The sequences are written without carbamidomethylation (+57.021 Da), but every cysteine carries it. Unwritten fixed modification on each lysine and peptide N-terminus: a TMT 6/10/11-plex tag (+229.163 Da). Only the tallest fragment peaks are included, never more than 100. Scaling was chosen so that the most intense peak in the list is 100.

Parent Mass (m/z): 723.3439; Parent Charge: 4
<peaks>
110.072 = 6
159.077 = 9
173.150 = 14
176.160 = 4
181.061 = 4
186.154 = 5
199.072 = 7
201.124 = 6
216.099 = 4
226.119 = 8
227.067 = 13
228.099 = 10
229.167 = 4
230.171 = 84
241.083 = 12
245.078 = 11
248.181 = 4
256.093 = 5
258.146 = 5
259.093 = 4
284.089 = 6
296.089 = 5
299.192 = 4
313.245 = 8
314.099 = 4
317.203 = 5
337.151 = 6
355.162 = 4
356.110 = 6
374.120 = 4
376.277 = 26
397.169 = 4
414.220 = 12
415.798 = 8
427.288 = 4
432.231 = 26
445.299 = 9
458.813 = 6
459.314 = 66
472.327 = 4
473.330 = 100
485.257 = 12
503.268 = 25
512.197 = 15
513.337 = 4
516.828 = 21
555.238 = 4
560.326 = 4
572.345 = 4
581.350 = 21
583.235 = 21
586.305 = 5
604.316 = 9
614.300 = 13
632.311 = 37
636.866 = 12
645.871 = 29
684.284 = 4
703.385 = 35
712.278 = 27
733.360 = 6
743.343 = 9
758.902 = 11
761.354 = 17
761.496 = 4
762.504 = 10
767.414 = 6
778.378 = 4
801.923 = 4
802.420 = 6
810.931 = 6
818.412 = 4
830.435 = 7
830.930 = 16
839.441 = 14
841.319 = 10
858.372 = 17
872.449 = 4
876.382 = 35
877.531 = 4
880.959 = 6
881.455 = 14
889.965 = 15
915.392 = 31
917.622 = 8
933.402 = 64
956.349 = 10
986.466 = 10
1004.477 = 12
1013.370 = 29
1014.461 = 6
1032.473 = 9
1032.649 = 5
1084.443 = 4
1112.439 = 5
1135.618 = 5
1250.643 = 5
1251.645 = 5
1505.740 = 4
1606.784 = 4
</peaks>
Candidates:
  S[Phospho]DAEEDGVTGSQDEEDSKPK: 0.70
  SDAEEDGVTGS[Phospho]QDEEDSKPK: 0.15
  SDAEEDGVT[Phospho]GSQDEEDSKPK: 0.10
From protein: Calnexin (Canx, P35564); Protein positions: 553-572; Organism: Mus musculus
What each peak is for the first candidate:
- y(1)+, 376.277
- y(2)+, 473.330
- y(3)++, 415.798
- y(4)+, 917.622
- y(4)++, 459.314
- y(5)+, 1032.649
- y(5)++, 516.828
- y(6)++, 581.350
- y(7)++, 645.871
- y(8)++, 703.385
- y(9)++, 767.414
- y(10)++, 810.931
- y(11)++, 839.441
- y(12)++, 889.965
- b(1)+, 397.169
- b(2)+, 512.197
- b(3)+, 583.235
- b(4)+, 712.278
- b(5)+, 841.319
- b(6)+, 956.349
- b(7)+, 1013.370
- b(8)+, 1112.439
- y(6)-H2O++, 572.345
- y(7)-H2O++, 636.866
- y(9)-NH3++, 758.902
- y(10)-H2O++, 801.923
- y(10)-NH3++, 802.420
- y(11)-H2O++, 830.435
- y(11)-NH3++, 830.930
- y(12)-H2O++, 880.959
- y(12)-NH3++, 881.455
- b(2)-H3PO4+, 414.220
- b(3)-H3PO4+, 485.257
- b(4)-H3PO4+, 614.300
- b(5)-H3PO4+, 743.343
- b(6)-H3PO4+, 858.372
- b(7)-H3PO4+, 915.392
- b(8)-H3PO4+, 1014.461
- a(3)+, 555.238
- a(4)+, 684.284
- a(8)+, 1084.443
- internal TG, 159.077
- internal VT, 201.124
- internal SQ, 216.099
- internal ED-H2O, 227.067
- internal EE-H2O, 241.083
- internal ED, 245.078
- internal GVT, 258.146
- internal EE, 259.093
- internal EED-H2O, 356.110
- internal EED, 374.120
- internal SK-H2O, 427.288
- internal SK, 445.299
- internal DSK, 560.326
- cleaved tag, 230.171

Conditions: Organism of origin: Mus musculus. The sample: strain: C57BL/6J; material: pancreatic islets.